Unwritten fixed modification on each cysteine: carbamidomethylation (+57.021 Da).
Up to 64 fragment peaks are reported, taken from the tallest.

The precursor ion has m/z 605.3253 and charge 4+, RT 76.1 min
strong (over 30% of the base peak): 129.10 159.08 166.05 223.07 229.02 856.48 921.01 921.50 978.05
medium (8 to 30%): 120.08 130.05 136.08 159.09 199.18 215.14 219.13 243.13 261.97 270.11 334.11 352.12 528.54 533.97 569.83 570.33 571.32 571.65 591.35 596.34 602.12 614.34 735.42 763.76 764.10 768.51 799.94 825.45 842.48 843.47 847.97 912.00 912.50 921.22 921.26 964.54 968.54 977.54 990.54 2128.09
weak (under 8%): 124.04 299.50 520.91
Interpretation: KGVITVKDGKTLNDELEIIEGM[Oxidation]
Chance of being right: 90%
Modifications: oxidation on M22
Molecular formula: C104H180N26O37S
Monoisotopic mass: 2417.2723 Da
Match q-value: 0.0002
Species: Homo sapiens
Precursor neutral mass: 2417.272 Da
Order not shown by the fragments: K1-D14
Fragment annotation: {"159.08": "y2-64", "166.05": "y1", "223.07": "y2", "334.11": "y3-18", "352.12": "y3", "571.32": "b16^3", "614.34": "b17^3", "735.42": "b14^2", "799.94": "b15^2", "847.97": "b16-17^2", "856.48": "b16^2", "912.00": "b17-18^2", "912.50": "b17-18^2 13C", "921.01": "b17^2", "968.54": "b18-18^2", "977.54": "b18^2", "978.05": "b18^2 13C"}

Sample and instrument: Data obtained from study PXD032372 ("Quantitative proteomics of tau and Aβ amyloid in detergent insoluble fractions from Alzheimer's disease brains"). The material is from Homo sapiens. Sample conditions: material: frontal cortex; clinical group: Alzheimer's disease. The digestion used Lys-N. Instrument = Orbitrap Eclipse; fragmentation = HCD.